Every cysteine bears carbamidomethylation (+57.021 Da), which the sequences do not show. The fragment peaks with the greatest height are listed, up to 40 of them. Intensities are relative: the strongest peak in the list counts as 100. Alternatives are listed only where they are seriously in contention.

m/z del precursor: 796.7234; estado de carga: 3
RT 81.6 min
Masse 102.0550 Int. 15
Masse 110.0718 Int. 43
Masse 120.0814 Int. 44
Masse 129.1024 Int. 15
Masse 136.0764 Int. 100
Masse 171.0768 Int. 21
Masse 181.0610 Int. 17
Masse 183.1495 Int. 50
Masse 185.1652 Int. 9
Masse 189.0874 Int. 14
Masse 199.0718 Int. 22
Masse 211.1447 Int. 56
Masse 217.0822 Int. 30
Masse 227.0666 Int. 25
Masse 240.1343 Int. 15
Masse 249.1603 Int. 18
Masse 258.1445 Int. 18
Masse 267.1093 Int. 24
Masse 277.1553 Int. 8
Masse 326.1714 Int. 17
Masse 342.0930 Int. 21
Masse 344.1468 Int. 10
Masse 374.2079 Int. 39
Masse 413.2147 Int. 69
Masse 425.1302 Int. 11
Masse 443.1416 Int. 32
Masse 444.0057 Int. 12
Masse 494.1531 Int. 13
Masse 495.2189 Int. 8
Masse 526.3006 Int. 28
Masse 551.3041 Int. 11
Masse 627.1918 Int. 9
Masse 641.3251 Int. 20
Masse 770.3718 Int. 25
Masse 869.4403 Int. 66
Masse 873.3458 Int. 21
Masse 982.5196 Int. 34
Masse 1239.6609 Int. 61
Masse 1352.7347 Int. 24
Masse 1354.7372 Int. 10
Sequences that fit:
1. EDDTSDPLYIGSLIVEDIHEK (90%)
Modified residues: none | Molecular formula: C104H162N24O40 | Intensity explained: 84% | Cleavages seen: 9 of 20 | Source protein: LysM domain-containing protein (HMPREF9195_00644, A0AA87TFU2) | Protein positions: 48-68 | Order not shown by the fragments: E1-L8, G11-L13, H19-K21
Fragment annotation: 102.0550 is a_1 | 110.0718 is immonium H | 129.1024 is y_1-H2O | 136.0764 is immonium Y | 171.0768 is internal TS-H2O | 183.1495 is internal PL-CO | 189.0874 is internal TS | 211.1447 is internal PL | 217.0822 is a_2 | 227.0666 is b_2-H2O | 249.1603 is internal LY-CO | 258.1445 is y_2-H2O | 267.1093 is internal HE | 277.1553 is internal LY | 326.1714 is internal DPL | 342.0930 is b_3-H2O | 344.1468 is internal VED | 374.2079 is internal PLY | 413.2147 is y_3 | 443.1416 is b_4-H2O | 495.2189 is internal EDIH | 526.3006 is y_4 | 641.3251 is y_5 | 770.3718 is y_6 | 869.4403 is y_7 | 873.3458 is b_8 | 982.5196 is y_8 | 1239.6609 is y_11 | 1352.7347 is y_12

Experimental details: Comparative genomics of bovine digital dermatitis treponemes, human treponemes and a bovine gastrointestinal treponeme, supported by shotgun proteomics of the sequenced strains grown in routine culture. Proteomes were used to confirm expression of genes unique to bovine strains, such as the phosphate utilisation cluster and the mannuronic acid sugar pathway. Conditions of this sample: material: cell pellet. The proteins were cleaved with trypsin. Instrument for these spectra: Q Exactive.